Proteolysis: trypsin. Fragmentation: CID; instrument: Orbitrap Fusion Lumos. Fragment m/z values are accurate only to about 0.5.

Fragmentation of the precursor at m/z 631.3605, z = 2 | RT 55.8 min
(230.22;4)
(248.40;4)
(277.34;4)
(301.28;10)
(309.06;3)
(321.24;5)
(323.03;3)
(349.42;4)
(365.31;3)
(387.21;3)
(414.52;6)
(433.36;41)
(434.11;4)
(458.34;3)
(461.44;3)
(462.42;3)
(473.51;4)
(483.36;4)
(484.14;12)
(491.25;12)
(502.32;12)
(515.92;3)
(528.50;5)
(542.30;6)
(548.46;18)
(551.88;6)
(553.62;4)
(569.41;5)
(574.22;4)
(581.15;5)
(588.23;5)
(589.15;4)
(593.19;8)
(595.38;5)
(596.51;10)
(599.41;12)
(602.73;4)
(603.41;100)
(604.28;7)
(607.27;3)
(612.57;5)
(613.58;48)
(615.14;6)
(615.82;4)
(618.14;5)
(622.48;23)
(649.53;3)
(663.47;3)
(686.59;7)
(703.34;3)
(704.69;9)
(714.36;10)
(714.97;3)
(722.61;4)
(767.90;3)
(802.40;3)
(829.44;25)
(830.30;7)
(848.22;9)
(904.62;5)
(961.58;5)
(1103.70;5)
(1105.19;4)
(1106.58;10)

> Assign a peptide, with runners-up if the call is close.
[TMT6plex]-ALNADDGK[TMT6plex]
How sure: near certain, 98%
Other contenders: none

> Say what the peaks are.
301.28: b1; 414.52: b2; 433.36: y2; 528.50: b3; 548.46: y3; 599.41: b4; 622.48: parent-18^2; 663.47: y4; 714.36: b5; 829.44: b6; 830.30: b6 iso1; 848.22: y6; 961.58: y7